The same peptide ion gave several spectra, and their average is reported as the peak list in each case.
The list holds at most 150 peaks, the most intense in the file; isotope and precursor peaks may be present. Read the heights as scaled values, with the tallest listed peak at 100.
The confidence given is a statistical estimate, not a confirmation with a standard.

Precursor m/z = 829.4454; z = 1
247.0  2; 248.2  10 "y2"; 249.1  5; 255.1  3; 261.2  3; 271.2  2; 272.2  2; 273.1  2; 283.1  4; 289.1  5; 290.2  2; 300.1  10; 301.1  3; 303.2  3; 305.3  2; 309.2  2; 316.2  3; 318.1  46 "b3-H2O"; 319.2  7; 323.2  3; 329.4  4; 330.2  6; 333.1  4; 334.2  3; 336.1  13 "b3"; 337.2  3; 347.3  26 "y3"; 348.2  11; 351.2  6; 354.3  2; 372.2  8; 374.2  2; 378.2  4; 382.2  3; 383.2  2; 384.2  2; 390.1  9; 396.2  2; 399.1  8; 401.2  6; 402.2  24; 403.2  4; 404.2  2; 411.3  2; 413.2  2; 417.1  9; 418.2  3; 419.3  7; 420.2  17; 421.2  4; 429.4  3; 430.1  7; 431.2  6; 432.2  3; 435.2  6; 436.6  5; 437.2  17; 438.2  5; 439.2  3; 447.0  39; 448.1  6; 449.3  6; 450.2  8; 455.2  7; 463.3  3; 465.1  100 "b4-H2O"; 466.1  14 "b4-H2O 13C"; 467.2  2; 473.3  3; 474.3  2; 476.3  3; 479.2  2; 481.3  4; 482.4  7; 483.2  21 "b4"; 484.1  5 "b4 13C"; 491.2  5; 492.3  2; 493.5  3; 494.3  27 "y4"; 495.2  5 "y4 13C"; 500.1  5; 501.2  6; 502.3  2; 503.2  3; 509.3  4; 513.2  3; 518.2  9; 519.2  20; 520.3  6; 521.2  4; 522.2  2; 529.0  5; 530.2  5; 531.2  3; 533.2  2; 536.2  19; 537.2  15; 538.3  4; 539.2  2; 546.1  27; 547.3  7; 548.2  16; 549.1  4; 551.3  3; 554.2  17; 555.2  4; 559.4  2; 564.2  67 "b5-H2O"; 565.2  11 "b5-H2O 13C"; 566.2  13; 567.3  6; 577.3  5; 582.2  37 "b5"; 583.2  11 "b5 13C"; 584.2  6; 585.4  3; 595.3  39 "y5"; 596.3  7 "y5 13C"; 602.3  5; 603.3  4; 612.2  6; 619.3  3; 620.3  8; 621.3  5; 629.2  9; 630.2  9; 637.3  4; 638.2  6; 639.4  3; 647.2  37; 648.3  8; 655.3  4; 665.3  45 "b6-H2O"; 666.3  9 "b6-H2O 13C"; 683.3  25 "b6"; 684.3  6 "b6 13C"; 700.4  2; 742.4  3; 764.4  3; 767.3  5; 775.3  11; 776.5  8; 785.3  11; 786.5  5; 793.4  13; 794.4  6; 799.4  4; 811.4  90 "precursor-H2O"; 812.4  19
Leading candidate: SFTFVTK, probability 99%
Mods: none | Monoisotopic mass: 828.4382 Da | Matched intensity: 43% | From protein: Large ribosomal subunit protein uL11 (rplK, P0A7J7) | Position in protein: 66-72 | Protein's organism: Escherichia coli

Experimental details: Derived from Escherichia coli. The data were collected using CID fragmentation. Fragment masses are of low resolution, good to about 0.5 m/z.